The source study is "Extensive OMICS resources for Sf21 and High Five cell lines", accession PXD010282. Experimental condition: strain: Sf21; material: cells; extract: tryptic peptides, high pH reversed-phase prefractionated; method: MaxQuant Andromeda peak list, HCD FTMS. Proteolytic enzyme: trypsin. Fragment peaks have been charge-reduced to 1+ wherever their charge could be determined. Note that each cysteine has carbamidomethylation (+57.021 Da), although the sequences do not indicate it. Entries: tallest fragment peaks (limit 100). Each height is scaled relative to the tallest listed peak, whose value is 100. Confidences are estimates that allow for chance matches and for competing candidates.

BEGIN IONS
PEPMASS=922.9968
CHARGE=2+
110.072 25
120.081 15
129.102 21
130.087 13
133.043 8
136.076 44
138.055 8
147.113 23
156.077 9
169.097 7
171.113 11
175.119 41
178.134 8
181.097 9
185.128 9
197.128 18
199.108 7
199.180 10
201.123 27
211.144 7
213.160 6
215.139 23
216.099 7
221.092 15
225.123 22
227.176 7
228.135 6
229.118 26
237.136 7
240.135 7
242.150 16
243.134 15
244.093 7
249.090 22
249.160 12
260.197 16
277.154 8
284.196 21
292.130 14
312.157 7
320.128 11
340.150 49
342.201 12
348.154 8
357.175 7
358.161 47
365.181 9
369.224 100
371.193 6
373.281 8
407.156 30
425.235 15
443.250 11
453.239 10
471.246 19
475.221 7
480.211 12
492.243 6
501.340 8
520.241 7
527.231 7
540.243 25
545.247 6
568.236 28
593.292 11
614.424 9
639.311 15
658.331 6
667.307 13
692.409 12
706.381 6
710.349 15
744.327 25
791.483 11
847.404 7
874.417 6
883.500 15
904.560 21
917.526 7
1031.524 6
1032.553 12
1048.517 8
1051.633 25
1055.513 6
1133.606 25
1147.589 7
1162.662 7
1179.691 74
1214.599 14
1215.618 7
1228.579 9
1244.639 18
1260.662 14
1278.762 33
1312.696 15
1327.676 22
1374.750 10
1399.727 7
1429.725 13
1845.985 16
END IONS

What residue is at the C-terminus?
Residue: lysine (K).

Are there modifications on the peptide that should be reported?
Modifications to report: none.

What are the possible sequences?
EIDLLQTDSSELQILK
Confidence: 99%

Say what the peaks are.
340.150 is b3-H2O | 358.161 is b3 | 1133.606 is y10 | 147.113 is y1 | 215.139 is a2 | 225.123 is b2-H2O | 129.102 is y1-H2O | 471.246 is b4 | 1244.639 is y11-NH3 | 260.197 is y2 | 243.134 is b2 | 130.087 is y1-NH3 | 1032.553 is y9 | 342.201 is int IDL | 443.250 is a4 | 453.239 is b4-H2O | 1374.750 is y12 | 614.424 is y5 | 373.281 is y3 | 501.340 is y4 | 917.526 is y8 | 371.193 is int ELQ